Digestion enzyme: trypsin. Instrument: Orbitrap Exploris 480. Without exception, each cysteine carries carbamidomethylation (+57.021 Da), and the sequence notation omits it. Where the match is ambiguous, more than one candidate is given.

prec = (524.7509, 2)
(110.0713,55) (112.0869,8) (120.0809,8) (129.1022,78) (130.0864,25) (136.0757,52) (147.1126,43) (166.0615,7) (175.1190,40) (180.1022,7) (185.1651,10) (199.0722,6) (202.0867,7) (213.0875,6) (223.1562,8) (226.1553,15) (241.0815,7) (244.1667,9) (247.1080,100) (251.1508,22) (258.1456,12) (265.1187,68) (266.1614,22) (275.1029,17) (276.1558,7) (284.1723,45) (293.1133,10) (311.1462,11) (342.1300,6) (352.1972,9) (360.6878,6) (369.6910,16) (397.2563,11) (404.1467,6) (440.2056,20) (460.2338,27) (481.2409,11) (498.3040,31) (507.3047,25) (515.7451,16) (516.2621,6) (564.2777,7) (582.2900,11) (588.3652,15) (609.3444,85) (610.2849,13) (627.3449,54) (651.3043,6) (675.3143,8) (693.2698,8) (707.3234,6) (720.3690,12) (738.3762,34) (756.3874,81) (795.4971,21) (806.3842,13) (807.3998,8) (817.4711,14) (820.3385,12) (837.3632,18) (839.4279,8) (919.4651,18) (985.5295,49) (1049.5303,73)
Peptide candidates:
1. EYEETLHK (99%)
Error: -0.0 ppm
Ions assigned:
  147.1126 y1
  284.1723 y2
  397.2563 y3
  498.3040 y4
  627.3449 y5
  756.3874 y6
  919.4651 y7
  460.2338 y7(2+)
  293.1133 b2
  129.1022 y1-H2O
  130.0864 y1-NH3
  266.1614 y2-H2O
  609.3444 y5-H2O
  738.3762 y6-H2O
  369.6910 y6-H2O(2+)
  275.1029 b2-H2O
  404.1467 b3-H2O
  265.1187 a2
  515.7451 prec-H2O(2+)
  223.1562 int LH-CO
  251.1508 int LH
  352.1972 int TLH
  481.2409 int ETLH
  110.0713 imm(H)
  136.0757 imm(Y)